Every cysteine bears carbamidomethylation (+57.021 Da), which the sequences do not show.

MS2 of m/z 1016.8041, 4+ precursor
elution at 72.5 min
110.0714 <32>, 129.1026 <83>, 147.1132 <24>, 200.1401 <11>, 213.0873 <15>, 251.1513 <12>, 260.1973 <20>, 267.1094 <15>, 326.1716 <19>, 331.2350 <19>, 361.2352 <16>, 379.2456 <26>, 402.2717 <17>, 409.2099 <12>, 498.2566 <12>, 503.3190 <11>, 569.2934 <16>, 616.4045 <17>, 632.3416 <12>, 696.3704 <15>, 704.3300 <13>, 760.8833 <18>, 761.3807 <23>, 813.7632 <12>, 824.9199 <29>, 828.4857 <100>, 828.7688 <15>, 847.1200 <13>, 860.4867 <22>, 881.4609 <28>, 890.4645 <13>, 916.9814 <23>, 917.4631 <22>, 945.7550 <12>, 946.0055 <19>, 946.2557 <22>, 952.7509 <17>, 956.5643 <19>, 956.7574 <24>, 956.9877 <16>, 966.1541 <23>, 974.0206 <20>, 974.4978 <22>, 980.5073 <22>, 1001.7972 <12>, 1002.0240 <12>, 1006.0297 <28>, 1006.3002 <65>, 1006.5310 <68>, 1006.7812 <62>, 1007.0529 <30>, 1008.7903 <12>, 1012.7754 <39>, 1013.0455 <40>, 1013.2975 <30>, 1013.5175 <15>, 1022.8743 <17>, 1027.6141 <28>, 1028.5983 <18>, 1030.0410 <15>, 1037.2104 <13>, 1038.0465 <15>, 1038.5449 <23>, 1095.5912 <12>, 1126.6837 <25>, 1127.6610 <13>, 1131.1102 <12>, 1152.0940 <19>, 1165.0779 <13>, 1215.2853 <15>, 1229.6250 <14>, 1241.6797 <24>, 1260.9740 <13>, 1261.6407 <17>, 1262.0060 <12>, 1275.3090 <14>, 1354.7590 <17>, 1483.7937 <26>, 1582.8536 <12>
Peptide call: KIHEEEVRELQEQLARQQVHVELDVAKPDLTAALK selected as M+1
Confidence: high
Competing matches: nothing close
Mods: none
Calculated mass: 4062.1862 Da
From protein: Glial fibrillary acidic protein (GFAP, P14136)
Protein positions: 202-236
Protein's organism: Homo sapiens
Residues the ladder does not order: K1-H3, E4-L10, R16-V19, H20-D24, A26-K27, P28-D29
Fragment ions: y8 at 828.4857, y1-H2O at 129.1026, imm. H at 110.0714, b13++ at 824.9199, y10 at 1027.6141, b14++ at 881.4609, b3 at 379.2456, y11 at 1126.6837, y1 at 147.1132, b15++ at 916.9814, b12++ M+1 at 761.3807, y16++ at 860.4867, y2 at 260.1973, PDL internal at 326.1716, y3 at 331.2350, b12++ at 760.8833, y6 at 616.4045, y4 at 402.2717, PDLTAA internal at 569.2934, b3-H2O at 361.2352, b11++ at 696.3704, PDLTA internal at 498.2566, b10++ at 632.3416, y5 at 503.3190

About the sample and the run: The sample was taken from Homo sapiens. Sample details: clinical group: histologically normal; time: adult; material: spinal cord; extract: SDS-PAGE gel protein fractionation; method: gel fractionation, LTQ Orbitrap Elite; fraction: 16. Digested with trypsin. Fragment ions were generated by HCD.